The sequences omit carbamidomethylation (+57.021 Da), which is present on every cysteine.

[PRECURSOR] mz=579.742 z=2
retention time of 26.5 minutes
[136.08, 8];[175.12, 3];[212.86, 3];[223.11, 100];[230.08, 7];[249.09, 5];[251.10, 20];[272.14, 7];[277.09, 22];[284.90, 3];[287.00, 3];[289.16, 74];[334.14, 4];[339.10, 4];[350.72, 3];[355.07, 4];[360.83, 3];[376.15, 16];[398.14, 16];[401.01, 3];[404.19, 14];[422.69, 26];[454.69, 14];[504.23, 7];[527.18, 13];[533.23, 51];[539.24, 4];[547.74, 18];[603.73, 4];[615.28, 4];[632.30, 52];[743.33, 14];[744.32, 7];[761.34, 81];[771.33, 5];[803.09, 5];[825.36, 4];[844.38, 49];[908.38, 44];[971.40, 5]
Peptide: SYM(+15.99)EVEDNR
Estimated confidence: secure, 99%
Other contenders: none found
PTMs: oxidation on M3
Share of listed intensity explained: 90%
Protein match: Aquaporin-4 (AQP4, P55087)
Position in protein: 276-284
Protein's organism: Homo sapiens
Residues the ladder does not order: S1-Y2
Assigned peaks: a2 223.11, y6 761.34, y2 289.16, y5 632.30, y4 533.23, y7-64 844.38, y7 908.38, y7-64^2 422.69, int M(+15.99)E 277.09, b2 251.10, prec-64^2 547.74, b3 398.14, int M(+15.99)EV 376.15, y7^2 454.69, y6-18 743.33, y3 404.19, b4 527.18, immonium Y 136.08, y2-17 272.14, y6-17 744.32, int M(+15.99)E-28 249.09, b3-64 334.14, y1 175.12

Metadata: Species sampled: Homo sapiens. For these spectra the fragmentation method was HCD.